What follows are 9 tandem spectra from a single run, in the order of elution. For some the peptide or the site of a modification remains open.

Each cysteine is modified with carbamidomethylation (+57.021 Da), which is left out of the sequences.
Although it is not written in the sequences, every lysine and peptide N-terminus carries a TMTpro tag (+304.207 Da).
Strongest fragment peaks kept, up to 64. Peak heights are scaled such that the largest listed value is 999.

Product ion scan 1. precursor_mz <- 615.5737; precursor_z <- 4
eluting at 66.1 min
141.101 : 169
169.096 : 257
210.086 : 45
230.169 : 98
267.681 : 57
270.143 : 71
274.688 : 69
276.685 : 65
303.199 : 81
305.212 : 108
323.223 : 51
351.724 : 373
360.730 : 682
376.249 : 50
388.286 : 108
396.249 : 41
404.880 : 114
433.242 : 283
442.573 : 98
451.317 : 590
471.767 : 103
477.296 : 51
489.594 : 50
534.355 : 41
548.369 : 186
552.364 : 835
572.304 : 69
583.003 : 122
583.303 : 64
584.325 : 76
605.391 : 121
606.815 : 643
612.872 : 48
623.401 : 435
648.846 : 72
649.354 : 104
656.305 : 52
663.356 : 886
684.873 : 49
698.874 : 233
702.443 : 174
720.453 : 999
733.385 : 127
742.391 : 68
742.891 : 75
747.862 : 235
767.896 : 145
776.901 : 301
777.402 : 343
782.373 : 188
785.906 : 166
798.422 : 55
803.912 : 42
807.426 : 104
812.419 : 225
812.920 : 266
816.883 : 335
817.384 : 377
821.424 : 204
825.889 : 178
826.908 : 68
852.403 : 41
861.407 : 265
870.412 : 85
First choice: ATPRPDSNS[Phospho]LASSAPATK
Assignment confidence: 0.90
Lower-ranked matches: ATPRPDS[Phospho]NSLASSAPATK, 0.05
PTMs: phosphorylation on S9
Fragment ions (best match):
- 141.10: internal AP-CO
- 169.10: internal AP
- 267.68: y2-H2O(2+)
- 270.14: internal PAT
- 276.69: y2(2+)
- 303.20: y3-H2O(2+)
- 305.21: whole tag
- 351.72: y4-H2O(2+)
- 360.73: y4(2+)
- 376.25: b1
- 396.25: y5(2+)
- 451.32: y1
- 471.77: b6(2+)
- 477.30: b2
- 534.36: y2-H2O
- 552.36: y2
- 572.30: b8(2+)
- 605.39: y3-H2O
- 606.82: b9-H3PO4(2+)
- 623.40: y3
- 663.36: b10-H3PO4(2+)
- 698.87: b11-H3PO4(2+)
- 702.44: y4-H2O
- 720.45: y4
- 742.39: b12-H3PO4(2+)
- 742.89: b12-H3PO4(2+) 13C
- 747.86: b11(2+)
- 767.90: y13-H3PO4(2+)
- 782.37: b12-H2O(2+)
- 785.91: b13-H3PO4(2+)
- 816.88: y13(2+)
- 817.38: y13(2+) 13C
- 821.42: b14-H3PO4(2+)
- 825.89: b13-H2O(2+)
- 861.41: b14-H2O(2+)
- 870.41: b14(2+)

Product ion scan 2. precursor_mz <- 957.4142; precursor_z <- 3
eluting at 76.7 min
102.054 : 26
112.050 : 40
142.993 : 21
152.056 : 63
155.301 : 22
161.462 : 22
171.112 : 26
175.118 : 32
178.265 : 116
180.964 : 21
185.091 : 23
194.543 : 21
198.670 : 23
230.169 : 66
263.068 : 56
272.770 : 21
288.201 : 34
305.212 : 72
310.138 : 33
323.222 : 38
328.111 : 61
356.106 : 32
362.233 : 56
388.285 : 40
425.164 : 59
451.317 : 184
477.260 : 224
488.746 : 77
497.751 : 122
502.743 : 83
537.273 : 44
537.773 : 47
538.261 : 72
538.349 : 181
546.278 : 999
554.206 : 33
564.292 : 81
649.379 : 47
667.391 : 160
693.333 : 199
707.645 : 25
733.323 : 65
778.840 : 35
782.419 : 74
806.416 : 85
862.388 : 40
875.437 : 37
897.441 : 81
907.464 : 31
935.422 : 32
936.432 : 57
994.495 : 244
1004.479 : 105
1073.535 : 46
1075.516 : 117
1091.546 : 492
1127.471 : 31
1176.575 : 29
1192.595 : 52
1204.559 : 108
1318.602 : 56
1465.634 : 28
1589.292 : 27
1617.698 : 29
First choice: GN[Deamidated]S[Phospho]ELSEAENM[Oxidation]DTPPDDESK
Assignment confidence: 0.90
PTMs: deamidation on N2, phosphorylation on S3 and oxidation on M11
Fragment ions:
- 102.05: imm E
- 263.07: internal M[Oxidation]D
- 305.21: whole tag
- 310.14: internal PPD
- 328.11: internal PDD
- 362.23: b1
- 425.16: internal PPDD
- 451.32: y1
- 477.26: b2
- 488.75: y6-H2O(2+)
- 497.75: y6(2+)
- 537.27: y7-H2O(2+)
- 537.77: y7-H2O(2+) 13C
- 538.35: y2
- 546.28: y7(2+)
- 554.21: internal PPDDE
- 649.38: y3-H2O
- 667.39: y3
- 782.42: y4
- 875.44: b6-H3PO4
- 897.44: y5
- 994.50: y6
- 1004.48: b7-H3PO4
- 1073.54: y7-H2O
- 1075.52: b8-H3PO4
- 1091.55: y7
- 1192.60: y8
- 1204.56: b9-H3PO4
- 1318.60: b10-H3PO4
- 1465.63: b11-H3PO4

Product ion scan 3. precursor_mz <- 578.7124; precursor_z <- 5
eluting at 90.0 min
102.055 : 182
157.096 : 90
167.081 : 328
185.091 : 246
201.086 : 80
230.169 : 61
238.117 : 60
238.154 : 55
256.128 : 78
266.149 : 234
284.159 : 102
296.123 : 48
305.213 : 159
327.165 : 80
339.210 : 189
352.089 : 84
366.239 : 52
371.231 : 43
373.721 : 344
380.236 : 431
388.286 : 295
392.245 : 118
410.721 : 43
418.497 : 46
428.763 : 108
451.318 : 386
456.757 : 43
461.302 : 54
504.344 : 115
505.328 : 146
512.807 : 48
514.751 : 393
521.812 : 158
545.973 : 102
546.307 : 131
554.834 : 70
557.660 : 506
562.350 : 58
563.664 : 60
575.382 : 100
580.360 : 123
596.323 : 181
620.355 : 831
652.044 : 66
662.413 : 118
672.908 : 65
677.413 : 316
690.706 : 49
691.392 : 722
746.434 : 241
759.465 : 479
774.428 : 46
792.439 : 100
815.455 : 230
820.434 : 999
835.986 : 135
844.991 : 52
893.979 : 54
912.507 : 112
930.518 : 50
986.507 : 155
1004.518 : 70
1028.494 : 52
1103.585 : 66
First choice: SLDAEPSVPSAAKPSS[Phospho]PEK
Assignment confidence: 0.99
PTMs: phosphorylation on S16
Fragment ions:
- 102.06: imm E
- 157.10: internal PS-CO
- 167.08: internal PS-H2O
- 185.09: internal PS
- 201.09: internal AE
- 238.12: internal PSA-H2O
- 256.13: internal PSA
- 266.15: internal PSV-H2O
- 284.16: internal PSV
- 305.21: whole tag
- 327.17: internal PSAA
- 339.21: y3(2+)
- 352.09: internal PSS[Phospho]
- 373.72: y4-H3PO4(2+)
- 392.25: b1
- 451.32: y1
- 504.34: internal AK
- 505.33: b2
- 514.75: y6(2+)
- 562.35: y2-H2O
- 575.38: internal AAK
- 580.36: y2
- 596.32: y11(3+)
- 620.36: b3
- 662.41: internal SAAK
- 677.41: y3
- 690.71: y14(3+)
- 691.39: b4
- 746.43: y4-H3PO4
- 759.47: internal PSAAK
- 792.44: a5
- 820.43: b5
- 844.99: y11-H3PO4(2+)
- 893.98: y11(2+)
- 930.52: y6-H3PO4
- 986.51: b7-H2O
- 1004.52: b7
- 1028.49: y6
- 1103.59: b8

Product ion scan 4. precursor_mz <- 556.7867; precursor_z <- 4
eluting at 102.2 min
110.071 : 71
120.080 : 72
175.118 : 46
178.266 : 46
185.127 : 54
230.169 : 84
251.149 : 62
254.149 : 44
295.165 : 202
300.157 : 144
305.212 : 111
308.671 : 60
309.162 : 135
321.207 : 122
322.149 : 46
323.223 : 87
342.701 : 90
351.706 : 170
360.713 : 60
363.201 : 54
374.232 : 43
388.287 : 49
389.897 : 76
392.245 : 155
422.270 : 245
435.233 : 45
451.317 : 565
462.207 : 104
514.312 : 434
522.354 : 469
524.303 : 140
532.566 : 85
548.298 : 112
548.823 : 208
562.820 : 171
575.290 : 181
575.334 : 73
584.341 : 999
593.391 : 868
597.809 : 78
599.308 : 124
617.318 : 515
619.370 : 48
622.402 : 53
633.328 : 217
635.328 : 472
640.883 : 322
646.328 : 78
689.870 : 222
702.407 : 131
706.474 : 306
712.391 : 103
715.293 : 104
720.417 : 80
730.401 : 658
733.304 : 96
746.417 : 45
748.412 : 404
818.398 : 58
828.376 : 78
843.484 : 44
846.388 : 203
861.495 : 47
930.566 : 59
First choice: SS[Phospho]SSLLAS[Phospho]PSHIAAK
Assignment confidence: 0.60
Lower-ranked matches: SSS[Phospho]SLLAS[Phospho]PSHIAAK, 0.35
Fragment ions (best match):
- 110.07: imm H
- 185.13: internal LA
- 251.15: internal HI
- 305.21: whole tag
- 322.15: internal PSH
- 392.25: b1
- 422.27: y5(2+)
- 435.23: internal PSHI
- 451.32: y1
- 514.31: y7(2+)
- 522.35: y2
- 548.30: b3-H3PO4
- 548.82: y8-H3PO4(2+)
- 584.34: y9-H3PO4(2+)
- 593.39: y3
- 597.81: y8(2+)
- 633.33: y9(2+)
- 635.33: b4-H3PO4
- 640.88: y10-H3PO4(2+)
- 689.87: y10(2+)
- 706.47: y4
- 715.29: b4-H2O
- 733.30: b4
- 746.42: y11(2+)
- 748.41: b5-H3PO4
- 818.40: a5
- 828.38: b5-H2O
- 846.39: b5
- 861.50: b6-H3PO4
- 930.57: y6

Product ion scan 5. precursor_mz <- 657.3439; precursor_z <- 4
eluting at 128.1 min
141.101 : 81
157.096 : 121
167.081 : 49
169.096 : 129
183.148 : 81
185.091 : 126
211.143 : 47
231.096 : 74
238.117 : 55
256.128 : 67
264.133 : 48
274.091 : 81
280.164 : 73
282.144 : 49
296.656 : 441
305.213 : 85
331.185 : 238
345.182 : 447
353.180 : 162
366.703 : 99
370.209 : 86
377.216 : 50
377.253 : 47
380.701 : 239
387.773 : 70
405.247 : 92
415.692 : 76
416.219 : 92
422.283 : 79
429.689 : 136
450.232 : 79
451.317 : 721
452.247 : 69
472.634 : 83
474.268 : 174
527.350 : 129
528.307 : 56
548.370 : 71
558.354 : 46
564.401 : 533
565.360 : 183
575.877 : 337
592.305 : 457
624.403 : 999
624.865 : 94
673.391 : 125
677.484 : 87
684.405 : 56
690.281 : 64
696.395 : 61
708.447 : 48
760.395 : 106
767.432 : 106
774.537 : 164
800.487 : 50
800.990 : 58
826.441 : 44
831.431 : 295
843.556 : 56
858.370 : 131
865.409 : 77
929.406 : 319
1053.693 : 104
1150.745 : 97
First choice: M[Oxidation]AS[Phospho]PAAPSPAPPPIS[Phospho]PIIK
Assignment confidence: 0.95
PTMs: oxidation on M1, phosphorylation on S3 and phosphorylation on S15
Fragment ions:
- 141.10: internal PA-CO
- 157.10: internal PS-CO
- 167.08: internal PS-H2O
- 169.10: internal PA
- 183.15: internal PI-CO
- 185.09: internal PS
- 211.14: internal PI
- 238.12: internal APS-H2O
- 256.13: internal APS
- 264.13: internal PSP-H2O
- 282.14: internal PSP
- 305.21: whole tag
- 353.18: internal APSP
- 387.77: y4(2+)
- 405.25: internal PPPI
- 422.28: y5-H3PO4(2+)
- 450.23: internal PSPAP
- 451.32: y1
- 452.25: b1
- 527.35: y7-H3PO4(2+)
- 564.40: y2
- 575.88: y8-H3PO4(2+)
- 592.31: b3-H3PO4
- 624.40: y9-H3PO4(2+)
- 624.87: y8(2+)
- 673.39: y9(2+)
- 677.48: y3
- 690.28: b3
- 708.45: y11-H3PO4(2+)
- 760.40: b5-H3PO4
- 774.54: y4
- 800.49: y13-H3PO4(2+)
- 800.99: y13-H3PO4(2+) 13C
- 831.43: b6-H3PO4
- 843.56: y5-H3PO4
- 858.37: b5
- 865.41: b6-CH4SO
- 929.41: b6
- 1053.69: y7-H3PO4
- 1150.75: y8-H3PO4

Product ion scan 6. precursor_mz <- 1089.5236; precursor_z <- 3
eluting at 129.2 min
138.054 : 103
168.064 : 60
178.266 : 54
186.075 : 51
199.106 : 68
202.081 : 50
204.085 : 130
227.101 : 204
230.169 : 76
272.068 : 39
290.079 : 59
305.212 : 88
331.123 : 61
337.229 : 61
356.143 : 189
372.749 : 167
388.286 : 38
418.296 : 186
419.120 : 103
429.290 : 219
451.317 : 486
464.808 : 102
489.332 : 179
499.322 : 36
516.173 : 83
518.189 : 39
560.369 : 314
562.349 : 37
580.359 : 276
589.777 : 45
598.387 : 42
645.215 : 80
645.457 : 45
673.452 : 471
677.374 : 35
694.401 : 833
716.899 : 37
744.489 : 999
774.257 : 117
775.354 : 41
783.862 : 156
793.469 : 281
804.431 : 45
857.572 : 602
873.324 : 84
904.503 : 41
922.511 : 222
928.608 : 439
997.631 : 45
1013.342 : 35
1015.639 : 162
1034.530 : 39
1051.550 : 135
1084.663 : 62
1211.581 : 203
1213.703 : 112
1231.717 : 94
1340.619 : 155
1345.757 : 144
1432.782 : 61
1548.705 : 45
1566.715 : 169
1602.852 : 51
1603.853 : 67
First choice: LAALALASSENSST[Phospho]PEECEEVNEK
Assignment confidence: 0.65
Lower-ranked matches: LAALALASSENSS[Phospho]TPEECEEVNEK, 0.30
Fragment ions (best match):
- 199.11: internal PE-CO
- 202.08: internal NS
- 227.10: internal PE
- 272.07: internal EC-H2O
- 290.08: internal EC
- 305.21: whole tag
- 331.12: internal SEN
- 356.14: internal PEE
- 418.30: b1
- 419.12: internal EEC
- 451.32: y1
- 489.33: b2
- 516.17: internal PEEC
- 518.19: internal CEEV
- 560.37: b3
- 562.35: y2-H2O
- 580.36: y2
- 645.22: internal PEECE
- 645.46: a4
- 673.45: b4
- 677.37: y3-NH3
- 694.40: y3
- 744.49: b5
- 774.26: internal PEECEE
- 775.35: y10-NH3(2+)
- 783.86: y10(2+)
- 793.47: y4
- 857.57: b6
- 904.50: y5-H2O
- 922.51: y5
- 928.61: b7
- 997.63: b8-H2O
- 1015.64: b8
- 1034.53: y6-NH3
- 1051.55: y6
- 1084.66: b9-H2O
- 1211.58: y7
- 1213.70: b10-H2O
- 1231.72: b10
- 1340.62: y8
- 1345.76: b11
- 1432.78: b12
- 1548.71: y10-H2O
- 1566.72: y10
- 1602.85: b14-H3PO4
- 1603.85: b14-H3PO4 13C

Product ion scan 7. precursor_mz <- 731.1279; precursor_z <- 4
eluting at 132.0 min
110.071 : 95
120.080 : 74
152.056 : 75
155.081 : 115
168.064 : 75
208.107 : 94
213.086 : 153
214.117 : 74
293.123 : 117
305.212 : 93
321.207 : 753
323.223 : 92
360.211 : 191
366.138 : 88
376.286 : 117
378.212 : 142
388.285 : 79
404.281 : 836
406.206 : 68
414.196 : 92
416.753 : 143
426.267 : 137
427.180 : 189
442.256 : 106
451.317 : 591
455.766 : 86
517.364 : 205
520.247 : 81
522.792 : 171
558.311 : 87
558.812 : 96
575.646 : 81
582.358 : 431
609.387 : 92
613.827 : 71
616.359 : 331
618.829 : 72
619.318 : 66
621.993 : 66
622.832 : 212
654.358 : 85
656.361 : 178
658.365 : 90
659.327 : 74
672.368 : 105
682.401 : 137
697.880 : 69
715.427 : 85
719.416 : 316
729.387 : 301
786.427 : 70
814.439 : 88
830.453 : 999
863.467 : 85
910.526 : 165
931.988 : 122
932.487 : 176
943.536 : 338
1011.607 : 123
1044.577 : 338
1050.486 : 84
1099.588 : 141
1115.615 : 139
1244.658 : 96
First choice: VPDVDISS[Phospho]PGINVEAPDIHMK
Assignment confidence: 0.80
Lower-ranked matches: VPDVDIS[Phospho]SPGINVEAPDIHMK, 0.20
Fragment ions (best match):
- 110.07: imm H
- 155.08: internal PG
- 213.09: internal PD
- 214.12: internal NV
- 305.21: whole tag
- 360.21: y3(2+)
- 376.29: a1
- 404.28: b1
- 414.20: internal NVEA
- 416.75: y4(2+)
- 427.18: internal PDVD
- 451.32: y1
- 522.79: y6(2+)
- 558.31: y7(2+)
- 558.81: y7(2+) 13C
- 575.65: y13(3+)
- 582.36: y2
- 613.83: y8-H2O(2+)
- 616.36: b3
- 622.83: y8(2+)
- 672.37: y9(2+)
- 715.43: b4
- 719.42: y3
- 729.39: y10(2+)
- 814.44: y12(2+)
- 830.45: b5
- 943.54: b6
- 1044.58: y6
- 1099.59: b8-H3PO4
- 1115.62: y7
- 1244.66: y8

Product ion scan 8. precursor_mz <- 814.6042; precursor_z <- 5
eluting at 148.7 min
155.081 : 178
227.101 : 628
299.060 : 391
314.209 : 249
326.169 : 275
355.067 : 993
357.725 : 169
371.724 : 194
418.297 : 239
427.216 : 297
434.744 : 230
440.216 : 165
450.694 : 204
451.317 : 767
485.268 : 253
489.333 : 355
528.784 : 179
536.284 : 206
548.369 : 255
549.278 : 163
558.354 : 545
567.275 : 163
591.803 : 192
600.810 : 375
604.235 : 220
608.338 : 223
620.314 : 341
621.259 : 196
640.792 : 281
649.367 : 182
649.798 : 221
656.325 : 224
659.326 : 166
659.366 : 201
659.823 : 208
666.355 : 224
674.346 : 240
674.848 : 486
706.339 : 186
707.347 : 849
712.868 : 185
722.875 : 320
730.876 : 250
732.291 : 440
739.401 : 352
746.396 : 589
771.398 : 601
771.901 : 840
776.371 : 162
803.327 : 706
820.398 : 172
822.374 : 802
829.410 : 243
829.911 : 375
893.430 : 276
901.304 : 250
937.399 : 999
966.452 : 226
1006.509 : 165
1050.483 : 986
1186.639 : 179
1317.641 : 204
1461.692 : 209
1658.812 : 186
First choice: LAS[Phospho]PSGSTSSGLEVVAPEVTSAPVSGPGILDDSATICR
Assignment confidence: 0.90
PTMs: phosphorylation on S3
Fragment ions:
- 326.17: internal PEV
- 418.30: b1
- 427.22: internal PEVT
- 489.33: b2
- 549.28: y4
- 558.35: b3-H3PO4
- 620.31: y5
- 656.33: b3
- 659.33: y12(2+)
- 659.82: y12(2+) 13C
- 707.35: y6
- 820.40: y16-H2O(2+)
- 822.37: y7
- 829.41: y16(2+)
- 829.91: y16(2+) 13C
- 937.40: y8
- 966.45: b7-H2O
- 1050.48: y9
- 1317.64: y12
- 1461.69: y14
- 1658.81: y34(2+)

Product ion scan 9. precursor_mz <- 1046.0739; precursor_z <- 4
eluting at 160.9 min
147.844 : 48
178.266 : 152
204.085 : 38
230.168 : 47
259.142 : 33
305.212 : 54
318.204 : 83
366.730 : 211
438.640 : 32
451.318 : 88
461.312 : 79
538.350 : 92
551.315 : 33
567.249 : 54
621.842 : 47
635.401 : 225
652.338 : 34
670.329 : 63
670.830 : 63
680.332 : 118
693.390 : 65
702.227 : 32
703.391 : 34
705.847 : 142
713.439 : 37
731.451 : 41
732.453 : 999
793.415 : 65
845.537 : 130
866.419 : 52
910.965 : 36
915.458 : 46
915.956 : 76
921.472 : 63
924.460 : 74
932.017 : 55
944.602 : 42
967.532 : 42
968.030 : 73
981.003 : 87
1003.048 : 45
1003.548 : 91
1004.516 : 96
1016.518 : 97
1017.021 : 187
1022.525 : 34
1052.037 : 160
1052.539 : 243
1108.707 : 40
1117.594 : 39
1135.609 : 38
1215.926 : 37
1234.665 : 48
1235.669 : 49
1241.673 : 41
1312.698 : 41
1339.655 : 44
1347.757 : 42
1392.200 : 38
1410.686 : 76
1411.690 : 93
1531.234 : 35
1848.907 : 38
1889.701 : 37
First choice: RPESVGS[Phospho]LEAPGPSVIAAPPSGGGNLLQTLVLPPSK
Assignment confidence: 0.70
Lower-ranked matches: RPES[Phospho]VGSLEAPGPSVIAAPPSGGGNLLQTLVLPPSK, 0.15
Fragment ions (best match):
- 305.21: whole tag
- 318.20: y3(2+)
- 366.73: y4(2+)
- 451.32: y1
- 461.31: b1
- 538.35: y2
- 551.32: internal PGPSVI
- 635.40: y3
- 670.33: b9(2+)
- 670.83: b9(2+) 13C
- 705.85: b10(2+)
- 732.45: y4
- 845.54: y5
- 866.42: b14-NH3(2+)
- 915.46: b15-H2O(2+)
- 915.96: b15-H2O(2+) 13C
- 924.46: b15(2+)
- 932.02: b16-H3PO4(2+)
- 944.60: y6
- 967.53: b17-H3PO4(2+)
- 968.03: b17-H3PO4(2+) 13C
- 981.00: b16(2+)
- 1003.05: b18-H3PO4(2+)
- 1003.55: b18-H3PO4(2+) 13C
- 1016.52: b17(2+)
- 1017.02: b17(2+) 13C
- 1052.04: b18(2+)
- 1052.54: b18(2+) 13C
- 1241.67: b9-H3PO4
- 1339.66: b9
- 1410.69: b10
- 1411.69: b10 13C

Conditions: Recorded for this sample: fraction: 1. For digestion, trypsin was used. Ion dissociation was performed by HCD.